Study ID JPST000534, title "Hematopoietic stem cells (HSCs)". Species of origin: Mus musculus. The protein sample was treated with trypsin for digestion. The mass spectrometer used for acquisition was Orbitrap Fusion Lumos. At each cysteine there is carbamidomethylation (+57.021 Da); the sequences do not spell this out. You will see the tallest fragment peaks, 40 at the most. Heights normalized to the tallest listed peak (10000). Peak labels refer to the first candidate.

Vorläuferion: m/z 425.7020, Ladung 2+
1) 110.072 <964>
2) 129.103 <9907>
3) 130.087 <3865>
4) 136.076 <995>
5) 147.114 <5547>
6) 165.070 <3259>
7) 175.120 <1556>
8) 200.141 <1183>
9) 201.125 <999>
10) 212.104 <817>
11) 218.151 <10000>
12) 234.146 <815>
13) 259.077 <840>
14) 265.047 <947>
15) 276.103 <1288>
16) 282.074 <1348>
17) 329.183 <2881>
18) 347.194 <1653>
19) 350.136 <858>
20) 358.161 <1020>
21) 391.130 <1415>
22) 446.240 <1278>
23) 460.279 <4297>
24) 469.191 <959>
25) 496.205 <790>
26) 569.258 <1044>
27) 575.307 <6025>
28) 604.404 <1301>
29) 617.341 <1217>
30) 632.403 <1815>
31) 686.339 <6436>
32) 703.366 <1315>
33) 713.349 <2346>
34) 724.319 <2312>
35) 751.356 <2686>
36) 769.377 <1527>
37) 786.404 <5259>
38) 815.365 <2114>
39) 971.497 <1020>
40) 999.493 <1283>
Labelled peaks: 147.114 y(1), 218.151 y(2), 347.194 y(3), 460.279 y(4), 391.130 b(3), 129.103 y(1)-H2O, 130.087 y(1)-NH3, 200.141 y(2)-H2O, 201.125 y(2)-NH3, 329.183 y(3)-H2O, 569.258 b(5)-CH4SO
Peptide: QDM[Oxidation]LEAK - 35%; or QDM[Oxidation]LAEK - 20%; or QM[Oxidation]DLAEK - 15%
Precursor neutral mass: 849.389 Da